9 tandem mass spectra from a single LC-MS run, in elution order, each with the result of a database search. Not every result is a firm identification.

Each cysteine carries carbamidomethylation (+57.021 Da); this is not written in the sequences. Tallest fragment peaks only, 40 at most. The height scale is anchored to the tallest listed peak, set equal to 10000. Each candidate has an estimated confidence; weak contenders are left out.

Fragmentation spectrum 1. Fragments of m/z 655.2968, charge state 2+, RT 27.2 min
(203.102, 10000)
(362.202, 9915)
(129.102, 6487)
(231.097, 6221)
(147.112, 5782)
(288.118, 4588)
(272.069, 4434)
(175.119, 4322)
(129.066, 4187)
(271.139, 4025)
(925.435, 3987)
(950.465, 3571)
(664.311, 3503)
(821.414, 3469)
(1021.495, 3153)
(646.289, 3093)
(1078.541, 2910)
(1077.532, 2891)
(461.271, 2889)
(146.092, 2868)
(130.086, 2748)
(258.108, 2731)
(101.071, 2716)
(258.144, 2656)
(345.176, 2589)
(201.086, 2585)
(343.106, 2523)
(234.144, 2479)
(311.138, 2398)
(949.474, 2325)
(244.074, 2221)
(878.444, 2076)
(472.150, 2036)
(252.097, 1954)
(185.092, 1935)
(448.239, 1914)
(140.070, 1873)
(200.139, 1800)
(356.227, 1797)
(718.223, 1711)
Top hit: QCAECSLVSQK
Confidence in the match: 99%
Peak assignments: y3 362.202 | y1-H2O 129.102 | y1 147.112 | b2-NH3 272.069 | y8 950.465 | y7 821.414 | y9 1021.495 | parent-H2O^2 646.289 | y4 461.271 | y1-NH3 130.086 | a1 101.071 | y2-NH3 258.144 | y3-NH3 345.176 | b3-NH3 343.106 | b4-NH3 472.150 | b6-H2O 718.223

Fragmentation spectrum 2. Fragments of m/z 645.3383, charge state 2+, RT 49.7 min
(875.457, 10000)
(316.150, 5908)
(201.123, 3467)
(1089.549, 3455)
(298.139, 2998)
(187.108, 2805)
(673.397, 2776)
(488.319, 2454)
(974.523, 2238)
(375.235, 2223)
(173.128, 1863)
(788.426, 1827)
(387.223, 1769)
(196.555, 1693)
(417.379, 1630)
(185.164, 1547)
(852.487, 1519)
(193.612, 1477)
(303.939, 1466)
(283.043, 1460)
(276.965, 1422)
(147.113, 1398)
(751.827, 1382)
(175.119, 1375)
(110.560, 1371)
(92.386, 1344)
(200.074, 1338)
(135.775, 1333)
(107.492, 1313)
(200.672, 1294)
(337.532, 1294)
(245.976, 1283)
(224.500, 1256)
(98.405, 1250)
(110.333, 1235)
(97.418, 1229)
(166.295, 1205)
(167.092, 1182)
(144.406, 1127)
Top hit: LSDVSDNAITVR
Confidence in the match: 99%
Peak assignments: y8 875.457 | b3 316.150 | b2 201.123 | y10 1089.549 | b3-H2O 298.139 | internal-VS 187.108 | y6 673.397 | y4 488.319 | y9 974.523 | y3 375.235 | a2 173.128 | y7 788.426 | y1 175.119

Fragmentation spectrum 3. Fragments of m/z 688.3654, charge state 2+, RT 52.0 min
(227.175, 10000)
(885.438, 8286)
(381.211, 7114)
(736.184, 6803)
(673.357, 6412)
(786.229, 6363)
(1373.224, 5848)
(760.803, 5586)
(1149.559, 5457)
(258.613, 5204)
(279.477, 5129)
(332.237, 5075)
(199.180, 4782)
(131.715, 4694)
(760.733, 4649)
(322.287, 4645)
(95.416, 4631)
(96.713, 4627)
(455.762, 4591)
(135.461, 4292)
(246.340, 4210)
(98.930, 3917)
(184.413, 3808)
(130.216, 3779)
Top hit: ILYTPDTPATQR
Confidence in the match: 90%
Peak assignments: b2 227.175 | y8 885.438 | y6 673.357 | y10 1149.559 | a2 199.180

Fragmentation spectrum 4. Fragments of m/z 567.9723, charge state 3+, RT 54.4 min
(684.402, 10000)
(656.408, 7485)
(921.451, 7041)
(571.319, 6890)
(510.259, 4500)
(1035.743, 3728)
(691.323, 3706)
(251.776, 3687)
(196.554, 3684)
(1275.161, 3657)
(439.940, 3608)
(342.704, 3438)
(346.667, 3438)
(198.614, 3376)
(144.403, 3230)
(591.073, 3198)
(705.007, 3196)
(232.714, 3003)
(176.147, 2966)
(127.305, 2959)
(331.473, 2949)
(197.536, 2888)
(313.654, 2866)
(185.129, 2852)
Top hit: ALRETLPSEQDLTTK
Confidence in the match: 90%
Peak assignments: b6 684.402 | a6 656.408 | y8 921.451 | b5 571.319 | b6^2 342.704 | b2 185.129

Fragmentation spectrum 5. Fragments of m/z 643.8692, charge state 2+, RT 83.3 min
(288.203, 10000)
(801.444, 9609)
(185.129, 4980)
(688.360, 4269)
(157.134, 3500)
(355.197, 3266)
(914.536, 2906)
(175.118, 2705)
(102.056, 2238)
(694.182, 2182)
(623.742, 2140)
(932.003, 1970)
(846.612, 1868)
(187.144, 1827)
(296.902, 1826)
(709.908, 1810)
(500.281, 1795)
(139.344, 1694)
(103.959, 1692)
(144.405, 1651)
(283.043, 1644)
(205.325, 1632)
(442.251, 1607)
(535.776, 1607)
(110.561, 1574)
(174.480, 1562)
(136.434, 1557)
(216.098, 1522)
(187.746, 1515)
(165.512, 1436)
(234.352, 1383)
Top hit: IASTILSTPDLR
Confidence in the match: 99%
Peak assignments: y2 288.203 | y7 801.444 | b2 185.129 | y6 688.360 | a2 157.134 | b4-H2O 355.197 | y8 914.536 | y1 175.118 | y4 500.281

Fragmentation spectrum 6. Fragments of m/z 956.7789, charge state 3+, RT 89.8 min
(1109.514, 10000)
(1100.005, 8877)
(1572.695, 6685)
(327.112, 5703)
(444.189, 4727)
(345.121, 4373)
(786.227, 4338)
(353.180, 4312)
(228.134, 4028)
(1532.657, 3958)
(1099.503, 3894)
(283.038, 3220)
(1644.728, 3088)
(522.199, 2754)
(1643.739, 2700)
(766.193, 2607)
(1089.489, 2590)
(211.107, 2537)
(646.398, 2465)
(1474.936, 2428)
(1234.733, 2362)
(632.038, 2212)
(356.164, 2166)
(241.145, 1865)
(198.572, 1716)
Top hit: VQPSCVPASGEIAPHNDPCYITGWGR
Confidence in the match: 60%
Peak assignments: y9 1109.514 | y20^2 isotope 1100.005 | y13 1572.695 | internal-PSC-H2O 327.112 | internal-PSCV 444.189 | internal-PSC 345.121 | b2 228.134 | y20^2 1099.503 | y14 isotope 1644.728 | y14 1643.739 | b2-NH3 211.107

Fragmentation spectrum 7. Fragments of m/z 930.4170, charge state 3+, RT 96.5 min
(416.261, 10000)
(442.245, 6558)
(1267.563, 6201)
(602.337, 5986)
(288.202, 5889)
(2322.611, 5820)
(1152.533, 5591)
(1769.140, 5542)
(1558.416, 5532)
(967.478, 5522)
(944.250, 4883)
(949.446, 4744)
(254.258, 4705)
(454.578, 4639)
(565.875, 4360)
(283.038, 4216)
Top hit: YGSGSGQQSVTGVENADDANSYWQIR
Confidence in the match: 60%
Peak assignments: y3 416.261 | y10 1267.563 | y4 602.337 | y2 288.202 | y9 1152.533 | y7-NH3 949.446

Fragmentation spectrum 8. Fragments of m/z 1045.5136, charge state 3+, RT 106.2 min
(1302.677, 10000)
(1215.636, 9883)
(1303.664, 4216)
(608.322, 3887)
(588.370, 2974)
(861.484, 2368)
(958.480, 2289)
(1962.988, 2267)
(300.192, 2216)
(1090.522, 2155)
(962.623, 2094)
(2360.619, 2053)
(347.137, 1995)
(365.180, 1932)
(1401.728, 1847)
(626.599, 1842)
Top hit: SVLASKEENPANEGFCVSPQECLGTGLLK
Confidence in the match: 90%
Peak assignments: y12 1302.677 | y11 1215.636 | y11^2 608.322 | y6 588.370 | y8 861.484 | b9 958.480 | b3 300.192 | internal-CVS 347.137 | y13 1401.728

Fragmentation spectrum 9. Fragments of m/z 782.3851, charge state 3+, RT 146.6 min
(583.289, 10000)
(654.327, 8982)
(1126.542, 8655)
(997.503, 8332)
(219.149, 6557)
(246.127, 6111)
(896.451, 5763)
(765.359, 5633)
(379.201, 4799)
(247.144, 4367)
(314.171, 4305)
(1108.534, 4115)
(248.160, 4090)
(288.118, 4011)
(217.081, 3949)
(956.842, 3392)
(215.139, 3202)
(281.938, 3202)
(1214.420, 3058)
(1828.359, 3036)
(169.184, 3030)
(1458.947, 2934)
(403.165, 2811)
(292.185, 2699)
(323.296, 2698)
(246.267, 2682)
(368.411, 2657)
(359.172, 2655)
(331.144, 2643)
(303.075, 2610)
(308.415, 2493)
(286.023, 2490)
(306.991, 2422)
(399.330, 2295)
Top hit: VFSEALEAVCIETIEAGFMTK
Confidence in the match: 90%
Peak assignments: y5 583.289 | y6 654.327 | y10 1126.542 | y9 997.503 | a2 219.149 | y8 896.451 | y7-H2O 765.359 | y3 379.201 | b2 247.144 | internal-EAL 314.171 | y10-H2O 1108.534 | y2 248.160 | internal-SEA 288.118 | internal-SE 217.081 | internal-TI 215.139 | internal-CIE 403.165 | internal-AVC 331.144

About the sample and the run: Species sampled: Sparus aurata. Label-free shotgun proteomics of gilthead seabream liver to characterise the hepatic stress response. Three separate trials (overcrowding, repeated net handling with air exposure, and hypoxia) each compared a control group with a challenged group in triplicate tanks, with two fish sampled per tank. Sample conditions: material: liver; trial: net handling; time: 45 days. Protein digestion was performed with trypsin. The instrument was Q Exactive.